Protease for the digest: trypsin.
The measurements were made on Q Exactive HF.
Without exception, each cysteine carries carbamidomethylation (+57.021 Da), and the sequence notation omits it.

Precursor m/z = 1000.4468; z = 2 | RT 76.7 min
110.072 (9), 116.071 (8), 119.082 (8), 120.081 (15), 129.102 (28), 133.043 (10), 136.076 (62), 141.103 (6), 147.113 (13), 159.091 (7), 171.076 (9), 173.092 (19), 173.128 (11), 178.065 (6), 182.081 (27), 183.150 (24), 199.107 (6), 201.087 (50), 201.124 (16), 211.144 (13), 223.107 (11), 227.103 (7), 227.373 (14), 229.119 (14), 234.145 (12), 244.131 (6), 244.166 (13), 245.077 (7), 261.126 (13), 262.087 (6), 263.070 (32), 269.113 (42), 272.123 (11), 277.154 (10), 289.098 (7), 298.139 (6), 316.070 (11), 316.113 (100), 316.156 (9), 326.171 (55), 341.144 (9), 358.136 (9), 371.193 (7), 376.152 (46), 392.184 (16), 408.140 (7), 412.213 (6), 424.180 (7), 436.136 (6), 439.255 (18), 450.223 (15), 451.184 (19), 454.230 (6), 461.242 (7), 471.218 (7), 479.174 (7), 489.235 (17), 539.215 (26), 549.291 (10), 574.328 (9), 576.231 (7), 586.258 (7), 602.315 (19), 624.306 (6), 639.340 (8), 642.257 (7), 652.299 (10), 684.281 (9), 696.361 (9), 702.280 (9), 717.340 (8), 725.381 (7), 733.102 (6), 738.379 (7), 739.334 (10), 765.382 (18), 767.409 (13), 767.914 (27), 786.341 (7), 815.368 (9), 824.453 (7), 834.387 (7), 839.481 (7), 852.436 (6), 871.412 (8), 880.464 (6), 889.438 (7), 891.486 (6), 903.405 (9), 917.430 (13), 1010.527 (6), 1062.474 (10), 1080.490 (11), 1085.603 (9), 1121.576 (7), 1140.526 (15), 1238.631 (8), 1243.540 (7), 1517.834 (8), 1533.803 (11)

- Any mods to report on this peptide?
  Yes, record oxidation on M12.

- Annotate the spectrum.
  182.081 y1, 269.113 y2, 201.087 b2, 316.113 b3, 479.174 b4, 576.231 b5, 917.430 b8, 1080.490 b9, 1243.540 b10, 739.334 y6-H2O, 786.341 b7-H2O, 1062.474 b9-H2O, 173.092 a2, 451.184 a4, 326.171 PID internal, 376.152 DYP internal, 392.184 DLY internal, 408.140 EDY internal, 439.255 PIDL internal, 489.235 DYPI internal, 539.215 YLM[Oxidation]D internal, 602.315 PIDLY internal, 765.382 PIDLYY internal, 136.076 immonium Y

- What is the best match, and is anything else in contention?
  AEDYPIDLYYLM[Oxidation]DLSY [99%]